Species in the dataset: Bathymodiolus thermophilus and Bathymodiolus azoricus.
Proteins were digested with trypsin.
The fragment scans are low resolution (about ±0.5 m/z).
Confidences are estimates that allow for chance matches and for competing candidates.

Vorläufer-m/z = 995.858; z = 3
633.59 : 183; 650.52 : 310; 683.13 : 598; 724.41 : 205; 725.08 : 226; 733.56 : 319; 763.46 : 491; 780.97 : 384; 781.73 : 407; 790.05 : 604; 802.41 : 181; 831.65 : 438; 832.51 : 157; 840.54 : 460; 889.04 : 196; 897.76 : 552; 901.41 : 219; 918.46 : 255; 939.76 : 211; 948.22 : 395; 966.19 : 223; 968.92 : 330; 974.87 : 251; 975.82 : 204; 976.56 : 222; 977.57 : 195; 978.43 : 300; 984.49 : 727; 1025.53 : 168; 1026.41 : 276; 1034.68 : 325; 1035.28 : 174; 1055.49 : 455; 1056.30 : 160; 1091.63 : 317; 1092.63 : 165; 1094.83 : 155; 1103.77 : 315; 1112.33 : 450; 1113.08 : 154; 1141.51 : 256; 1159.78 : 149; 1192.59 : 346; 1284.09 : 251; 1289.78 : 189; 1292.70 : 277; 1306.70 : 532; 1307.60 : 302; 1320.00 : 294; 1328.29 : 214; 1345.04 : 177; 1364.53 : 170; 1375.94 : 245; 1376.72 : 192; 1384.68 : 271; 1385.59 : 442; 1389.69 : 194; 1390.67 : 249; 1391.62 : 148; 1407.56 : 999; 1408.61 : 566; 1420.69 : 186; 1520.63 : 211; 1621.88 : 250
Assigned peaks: {"633.59": "b11++", "650.52": "y6", "683.13": "b12++", "724.41": "b13-H2O++", "733.56": "b13++", "763.46": "y7", "790.05": "b14++", "802.41": "y15-H2O++ or b7-NH3", "840.54": "b15++", "897.76": "b16++", "901.41": "b8-NH3", "918.46": "b8", "948.22": "b17++", "966.19": "y18++", "976.56": "y9", "1025.53": "y19-H2O++", "1034.68": "y19++", "1055.49": "b9", "1056.30": "b9 M+1", "1091.63": "y10", "1092.63": "y10 M+1", "1112.33": "b20++", "1141.51": "y21++", "1159.78": "b21-H2O++", "1192.59": "y11", "1292.70": "b23++", "1306.70": "y12", "1307.60": "y12 M+1", "1328.29": "b24++", "1375.94": "b25-H2O++", "1384.68": "b25++", "1389.69": "y13-H2O", "1390.67": "y13-NH3", "1391.62": "y13-NH3 M+1", "1420.69": "b26++", "1621.88": "y15"}
Proposed peptides:
#1 LGQM[Oxidation]QMNVHPLVTITNTDNVLTFAIAK - tentative, 50%
#2 LGQMQM[Oxidation]NVHPLVTITNTDNVLTFAIAK - tentative, 50%
The peaks do not settle the modification site.